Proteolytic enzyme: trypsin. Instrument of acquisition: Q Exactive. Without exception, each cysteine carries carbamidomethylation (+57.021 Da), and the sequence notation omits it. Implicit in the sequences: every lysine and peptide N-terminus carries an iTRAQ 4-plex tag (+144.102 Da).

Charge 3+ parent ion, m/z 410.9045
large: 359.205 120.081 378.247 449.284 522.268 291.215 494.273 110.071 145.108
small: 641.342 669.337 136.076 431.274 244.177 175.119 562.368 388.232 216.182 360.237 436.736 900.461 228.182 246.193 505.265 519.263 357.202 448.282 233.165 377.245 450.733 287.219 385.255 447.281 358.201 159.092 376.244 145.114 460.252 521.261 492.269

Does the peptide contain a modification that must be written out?
No.

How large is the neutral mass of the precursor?
Multiplying (m/z − 1.00728) by 3 gives a neutral mass of 1229.692 Da.

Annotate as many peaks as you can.
291.215: y1 +K
378.247: y2 +S
449.284: y3 +A
562.368: y4 +I
244.177: b1 +V
359.205: b2 +D
522.268: b3 +Y
669.337: b4 +F
360.237: y2-H2O
431.274: y3-H2O
216.182: a1
641.342: a4
120.081: immonium F
136.076: immonium Y
145.108: tag ion

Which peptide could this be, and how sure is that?
VDYFIASK, 99%

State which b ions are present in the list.
b1, b2, b3 and b4.

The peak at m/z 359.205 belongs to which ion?
Peak at m/z 359.205, assigned b2: the first 2 residues (VD), charge 1+.

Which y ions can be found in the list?
y1, y2, y3 and y4.